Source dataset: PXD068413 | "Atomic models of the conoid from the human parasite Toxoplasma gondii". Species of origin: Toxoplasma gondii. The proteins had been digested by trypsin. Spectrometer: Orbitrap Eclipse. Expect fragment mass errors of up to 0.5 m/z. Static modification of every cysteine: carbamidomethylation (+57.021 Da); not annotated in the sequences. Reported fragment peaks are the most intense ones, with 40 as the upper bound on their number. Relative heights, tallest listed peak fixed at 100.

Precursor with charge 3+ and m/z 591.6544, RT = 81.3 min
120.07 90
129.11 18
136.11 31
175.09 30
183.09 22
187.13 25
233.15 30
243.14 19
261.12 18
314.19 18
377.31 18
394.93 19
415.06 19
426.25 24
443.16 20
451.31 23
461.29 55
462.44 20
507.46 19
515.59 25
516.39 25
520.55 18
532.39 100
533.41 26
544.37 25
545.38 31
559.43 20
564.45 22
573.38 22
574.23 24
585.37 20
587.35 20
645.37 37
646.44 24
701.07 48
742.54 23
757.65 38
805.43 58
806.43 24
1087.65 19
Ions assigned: 120.07 is immonium F, 175.09 is y1, 233.15 is a2, 243.14 is b2-18, 261.12 is b2, 443.16 is y4-18, 461.29 is y4, 462.44 is y4 M+1, 515.59 is y9^2+, 532.39 is y5, 533.41 is y5 M+1, 544.37 is y10^2+, 559.43 is a5, 587.35 is b5, 645.37 is y6, 805.43 is y7, 806.43 is y7 M+1, 1087.65 is y10
Candidate: FLVNLVGPQCLAAQSR
Match confidence: 0.99
Lower-ranked matches: none
Chemical formula: C78H129N23O22S
Calculated monoisotopic mass: 1771.9403 Da
Bonds covered: 9 of 15
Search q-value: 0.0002
Source protein: DHHC zinc finger domain-containing protein (TGME49_293730, A0A125YY95)
Residues: 210-225
Order taken from the database: F1-L2, V3-L5, P8-Q9, A13-S15